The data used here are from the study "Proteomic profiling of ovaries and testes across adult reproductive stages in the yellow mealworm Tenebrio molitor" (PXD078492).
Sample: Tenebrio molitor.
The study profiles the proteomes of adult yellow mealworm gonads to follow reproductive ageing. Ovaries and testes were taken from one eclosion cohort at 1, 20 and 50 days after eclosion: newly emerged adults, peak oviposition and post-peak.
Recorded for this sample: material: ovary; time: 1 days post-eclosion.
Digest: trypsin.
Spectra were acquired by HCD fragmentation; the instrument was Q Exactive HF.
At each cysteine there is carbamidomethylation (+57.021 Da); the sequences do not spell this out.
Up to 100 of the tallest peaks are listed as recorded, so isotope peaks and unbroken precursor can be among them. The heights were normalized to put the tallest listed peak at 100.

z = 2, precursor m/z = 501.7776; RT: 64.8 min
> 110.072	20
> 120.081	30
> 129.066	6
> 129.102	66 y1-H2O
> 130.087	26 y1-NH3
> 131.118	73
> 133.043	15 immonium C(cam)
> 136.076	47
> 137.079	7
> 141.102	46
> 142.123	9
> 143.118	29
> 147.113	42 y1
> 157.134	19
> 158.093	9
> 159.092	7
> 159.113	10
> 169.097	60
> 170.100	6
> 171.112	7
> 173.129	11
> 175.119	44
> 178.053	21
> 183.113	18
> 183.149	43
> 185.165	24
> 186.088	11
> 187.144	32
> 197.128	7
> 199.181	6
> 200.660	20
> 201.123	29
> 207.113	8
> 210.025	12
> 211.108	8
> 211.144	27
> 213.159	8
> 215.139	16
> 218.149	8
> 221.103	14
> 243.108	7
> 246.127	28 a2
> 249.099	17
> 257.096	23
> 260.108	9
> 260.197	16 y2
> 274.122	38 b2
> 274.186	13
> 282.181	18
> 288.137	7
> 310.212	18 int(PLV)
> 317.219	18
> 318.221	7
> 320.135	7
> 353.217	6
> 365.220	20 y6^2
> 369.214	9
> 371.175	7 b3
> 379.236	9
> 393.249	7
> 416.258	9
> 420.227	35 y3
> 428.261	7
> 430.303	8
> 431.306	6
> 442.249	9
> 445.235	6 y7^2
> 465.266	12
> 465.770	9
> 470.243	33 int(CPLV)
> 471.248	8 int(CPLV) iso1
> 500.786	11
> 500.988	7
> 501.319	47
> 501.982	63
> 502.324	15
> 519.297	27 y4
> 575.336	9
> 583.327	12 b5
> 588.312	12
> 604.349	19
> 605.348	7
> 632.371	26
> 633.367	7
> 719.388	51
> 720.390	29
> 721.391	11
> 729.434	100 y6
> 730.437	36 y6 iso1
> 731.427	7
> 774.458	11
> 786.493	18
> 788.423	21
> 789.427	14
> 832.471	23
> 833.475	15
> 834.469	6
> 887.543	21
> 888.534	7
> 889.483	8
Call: ICPLVCIK
Probability: 0.99
Mods: only the fixed ones; Theoretical neutral mass: 1001.5402 Da; Precursor mass error: +0.5 ppm; Explained intensity: 27%; Bond coverage: 7 of 7; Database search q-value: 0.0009; Taxon: Tenebrio molitor; Residues whose order the peaks leave open: none